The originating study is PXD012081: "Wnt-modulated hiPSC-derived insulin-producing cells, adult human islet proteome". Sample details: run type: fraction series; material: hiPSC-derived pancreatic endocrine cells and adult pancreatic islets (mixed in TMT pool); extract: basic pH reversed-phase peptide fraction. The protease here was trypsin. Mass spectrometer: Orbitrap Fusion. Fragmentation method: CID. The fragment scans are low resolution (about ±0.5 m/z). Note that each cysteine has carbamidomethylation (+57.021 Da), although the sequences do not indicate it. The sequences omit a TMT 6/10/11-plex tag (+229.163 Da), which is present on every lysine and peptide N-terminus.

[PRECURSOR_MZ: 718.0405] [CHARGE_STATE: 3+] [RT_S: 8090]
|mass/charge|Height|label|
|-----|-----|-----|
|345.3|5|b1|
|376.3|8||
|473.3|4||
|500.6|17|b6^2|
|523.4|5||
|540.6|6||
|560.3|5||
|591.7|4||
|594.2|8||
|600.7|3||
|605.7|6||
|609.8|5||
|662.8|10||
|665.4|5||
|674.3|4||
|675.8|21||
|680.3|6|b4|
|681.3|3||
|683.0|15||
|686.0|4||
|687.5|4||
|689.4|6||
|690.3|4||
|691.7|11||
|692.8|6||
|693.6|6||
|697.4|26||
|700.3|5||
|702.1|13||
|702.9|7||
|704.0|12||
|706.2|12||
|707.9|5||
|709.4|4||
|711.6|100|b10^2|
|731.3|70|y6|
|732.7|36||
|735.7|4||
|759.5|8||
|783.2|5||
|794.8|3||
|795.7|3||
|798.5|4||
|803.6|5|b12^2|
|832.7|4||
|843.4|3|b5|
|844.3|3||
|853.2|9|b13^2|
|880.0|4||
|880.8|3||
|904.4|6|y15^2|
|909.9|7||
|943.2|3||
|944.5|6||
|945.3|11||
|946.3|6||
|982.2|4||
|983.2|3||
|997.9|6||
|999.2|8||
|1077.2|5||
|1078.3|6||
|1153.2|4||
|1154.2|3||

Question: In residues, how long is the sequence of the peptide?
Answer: 16 residues.

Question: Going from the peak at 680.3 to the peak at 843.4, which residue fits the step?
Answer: The gap amounts to 163.1; the matching residue is tyrosine (Y) at residue mass 163.1.

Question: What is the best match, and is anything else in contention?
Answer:
  DFSTYRPLPDPSVWSR, 90%

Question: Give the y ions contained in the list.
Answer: y6 and y15.

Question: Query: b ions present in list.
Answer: b1, b4, b5, b6, b10, b12 and b13.

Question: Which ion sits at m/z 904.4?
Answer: m/z 904.4 is y15^2: the last 15 residues (FSTYRPLPDPSVWSR), charge 2+.